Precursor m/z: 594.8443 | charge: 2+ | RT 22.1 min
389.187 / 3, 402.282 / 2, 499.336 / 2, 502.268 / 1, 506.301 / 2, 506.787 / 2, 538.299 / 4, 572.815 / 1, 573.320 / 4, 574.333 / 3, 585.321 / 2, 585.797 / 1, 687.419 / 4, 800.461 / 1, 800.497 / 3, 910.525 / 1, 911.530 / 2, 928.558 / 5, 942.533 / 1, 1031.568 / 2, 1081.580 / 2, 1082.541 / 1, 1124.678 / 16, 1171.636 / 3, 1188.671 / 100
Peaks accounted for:
ion	m/z
y3	402.282
y5	574.333
y6	687.419
y7	800.497
y8	928.558
y9^2	538.299
b3	389.187
b4	502.268
y8-NH3	911.530
y9-CH4SO^2	506.301
precursor	1188.671
Best match: IM[+15.9949]QLLGDRVK
Certainty: near certain
Chemical formula: C51H93N15O15S
Bonds covered: 6 of 9
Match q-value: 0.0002
From protein: Amine oxidase [flavin-containing] A (MAOA, P21398)
Residues: 230-239
Measured neutral mass: 1187.674 Da
Residues the ladder does not order: G6-D7, R8-K10

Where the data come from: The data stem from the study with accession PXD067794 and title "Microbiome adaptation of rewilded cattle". Species sampled: Bos taurus. Experimental condition: material: feces; setting: rewilded free-ranging herd, forest and coastal foraging; extract: microbial cell protein, in-gel tryptic digest. Protease used: trypsin. For these measurements the instrument was timsTOF Pro.